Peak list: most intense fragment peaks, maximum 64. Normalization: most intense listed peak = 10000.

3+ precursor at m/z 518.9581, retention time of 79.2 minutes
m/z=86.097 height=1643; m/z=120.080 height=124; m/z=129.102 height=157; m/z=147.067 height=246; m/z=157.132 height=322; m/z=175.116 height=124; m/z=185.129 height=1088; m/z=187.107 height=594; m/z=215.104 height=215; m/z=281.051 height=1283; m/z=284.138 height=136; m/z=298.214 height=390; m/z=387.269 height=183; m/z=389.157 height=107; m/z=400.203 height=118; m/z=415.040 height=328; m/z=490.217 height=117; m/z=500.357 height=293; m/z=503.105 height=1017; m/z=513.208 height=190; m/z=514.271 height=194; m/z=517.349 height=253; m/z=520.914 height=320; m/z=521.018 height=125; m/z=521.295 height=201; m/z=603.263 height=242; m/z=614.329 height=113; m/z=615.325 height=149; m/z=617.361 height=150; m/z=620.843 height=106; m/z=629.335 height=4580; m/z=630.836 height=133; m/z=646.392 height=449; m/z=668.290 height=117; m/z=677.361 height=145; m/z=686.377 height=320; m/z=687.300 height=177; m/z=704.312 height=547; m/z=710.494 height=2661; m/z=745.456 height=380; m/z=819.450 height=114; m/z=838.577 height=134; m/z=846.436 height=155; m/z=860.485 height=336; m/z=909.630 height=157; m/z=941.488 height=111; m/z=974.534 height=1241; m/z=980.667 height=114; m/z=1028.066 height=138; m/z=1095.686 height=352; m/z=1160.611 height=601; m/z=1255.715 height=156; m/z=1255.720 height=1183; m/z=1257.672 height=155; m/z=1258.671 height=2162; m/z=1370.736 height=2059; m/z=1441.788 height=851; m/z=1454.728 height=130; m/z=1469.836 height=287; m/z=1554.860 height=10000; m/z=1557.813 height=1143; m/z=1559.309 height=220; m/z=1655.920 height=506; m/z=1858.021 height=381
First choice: IALPWNDVETLRK (99%)
PTMs: none | Chemical formula: C71H115N19O20 | Monoisotopic mass: 1553.8566 Da | Precursor error: -2.6 ppm | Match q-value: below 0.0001 | From protein: Adenine deaminase (PFLU_0667, C3K8W2) | Location: 35-47 | Species: Pseudomonas fluorescens | Neutral mass: 1553.852 Da | Residues whose order the peaks leave open: T10-K13
Marked peaks: 629.34 = y10²⁺ | 1370.74 = y11 | 86.10 = imm L/I | 974.53 = y8 | 185.13 = b2 | 1441.79 = y12 | 1160.61 = y9 | 646.39 = y5 | 298.21 = b3 | 745.46 = y6 | 860.49 = y7 | 157.13 = a2 | 517.35 = y4 | 513.21 = internal PWND | 129.10 = y1-H2O | 1257.67 = y10 | 677.36 = y11-NH3²⁺

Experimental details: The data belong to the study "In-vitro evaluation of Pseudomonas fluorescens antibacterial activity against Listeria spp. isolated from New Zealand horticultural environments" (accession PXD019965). The sample comes from Pseudomonas fluorescens. Recorded for this sample: material: cells; medium: BHI broth; time: 24 h growth; extract: whole-cell lysate, tryptic digest. Protease for the digest: trypsin. Tandem mass spectra were obtained on TripleTOF 6600.